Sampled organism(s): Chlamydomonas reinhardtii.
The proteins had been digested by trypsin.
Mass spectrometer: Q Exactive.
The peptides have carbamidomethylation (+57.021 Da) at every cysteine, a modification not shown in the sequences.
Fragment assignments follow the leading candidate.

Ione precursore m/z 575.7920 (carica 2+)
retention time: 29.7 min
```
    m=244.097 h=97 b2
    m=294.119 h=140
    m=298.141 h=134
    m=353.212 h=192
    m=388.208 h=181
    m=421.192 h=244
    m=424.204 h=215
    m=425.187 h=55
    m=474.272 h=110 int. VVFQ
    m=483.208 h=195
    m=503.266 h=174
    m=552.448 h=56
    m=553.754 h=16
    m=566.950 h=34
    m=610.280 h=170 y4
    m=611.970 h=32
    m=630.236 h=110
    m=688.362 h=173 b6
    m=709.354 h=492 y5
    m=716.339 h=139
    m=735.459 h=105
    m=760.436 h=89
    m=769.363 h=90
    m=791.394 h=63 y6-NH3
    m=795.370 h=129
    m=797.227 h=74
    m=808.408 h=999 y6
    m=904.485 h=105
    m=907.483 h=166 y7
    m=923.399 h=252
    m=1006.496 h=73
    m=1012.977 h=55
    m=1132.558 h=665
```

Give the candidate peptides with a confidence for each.
QDVVVFQCR
Probability: 0.99
Close rivals: -

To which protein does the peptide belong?
sulfate adenylyltransferase (CHLRE_02g107450v5, A8I3V3), residues 223 to 231.

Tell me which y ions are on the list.
y4, y5, y6 and y7.

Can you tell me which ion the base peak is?
m/z 808.408 is y6: the last 6 residues (VVFQCR), charge 1+.

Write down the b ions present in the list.
b2 and b6.